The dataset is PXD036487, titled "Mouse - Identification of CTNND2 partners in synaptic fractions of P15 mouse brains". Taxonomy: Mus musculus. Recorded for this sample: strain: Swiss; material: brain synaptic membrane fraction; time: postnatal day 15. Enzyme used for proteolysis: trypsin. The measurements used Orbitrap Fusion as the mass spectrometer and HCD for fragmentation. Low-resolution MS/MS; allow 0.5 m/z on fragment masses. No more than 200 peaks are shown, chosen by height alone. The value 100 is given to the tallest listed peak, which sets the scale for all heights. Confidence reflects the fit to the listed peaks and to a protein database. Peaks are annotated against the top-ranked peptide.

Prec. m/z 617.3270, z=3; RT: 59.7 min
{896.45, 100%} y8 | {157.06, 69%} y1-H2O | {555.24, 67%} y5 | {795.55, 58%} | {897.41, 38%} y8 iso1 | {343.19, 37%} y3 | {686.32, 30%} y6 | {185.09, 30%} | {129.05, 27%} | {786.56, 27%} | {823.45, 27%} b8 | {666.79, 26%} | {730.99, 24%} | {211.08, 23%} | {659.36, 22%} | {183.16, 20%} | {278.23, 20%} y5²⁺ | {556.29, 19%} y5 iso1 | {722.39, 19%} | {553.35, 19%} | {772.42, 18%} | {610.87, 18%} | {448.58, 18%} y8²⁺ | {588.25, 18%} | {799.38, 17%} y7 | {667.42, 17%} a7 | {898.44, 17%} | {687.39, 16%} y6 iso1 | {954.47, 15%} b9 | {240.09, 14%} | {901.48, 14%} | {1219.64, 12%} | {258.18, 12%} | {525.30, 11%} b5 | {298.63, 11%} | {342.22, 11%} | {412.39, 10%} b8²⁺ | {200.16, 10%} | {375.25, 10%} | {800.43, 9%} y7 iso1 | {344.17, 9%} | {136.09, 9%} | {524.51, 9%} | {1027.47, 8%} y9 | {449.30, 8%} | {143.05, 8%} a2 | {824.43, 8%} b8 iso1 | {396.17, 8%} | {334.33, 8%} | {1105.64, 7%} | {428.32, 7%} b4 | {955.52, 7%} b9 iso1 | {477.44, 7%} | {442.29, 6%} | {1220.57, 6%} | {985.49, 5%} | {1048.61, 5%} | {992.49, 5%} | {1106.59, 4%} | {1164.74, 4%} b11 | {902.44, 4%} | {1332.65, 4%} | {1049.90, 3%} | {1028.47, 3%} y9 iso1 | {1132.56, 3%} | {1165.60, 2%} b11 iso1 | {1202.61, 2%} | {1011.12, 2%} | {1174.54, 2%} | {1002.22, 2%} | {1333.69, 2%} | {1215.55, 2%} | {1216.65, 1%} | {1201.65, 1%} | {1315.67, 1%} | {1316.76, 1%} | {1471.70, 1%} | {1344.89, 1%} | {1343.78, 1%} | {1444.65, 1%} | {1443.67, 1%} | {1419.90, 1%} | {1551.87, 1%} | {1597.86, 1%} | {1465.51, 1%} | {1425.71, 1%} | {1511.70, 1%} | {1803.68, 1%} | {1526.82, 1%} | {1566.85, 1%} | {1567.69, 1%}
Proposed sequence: GLKEPVAQMPLMPDAPR 0.99
Modified residues: none | Formula: C81H136N22O23S2 | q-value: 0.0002 | Organism: Mus musculus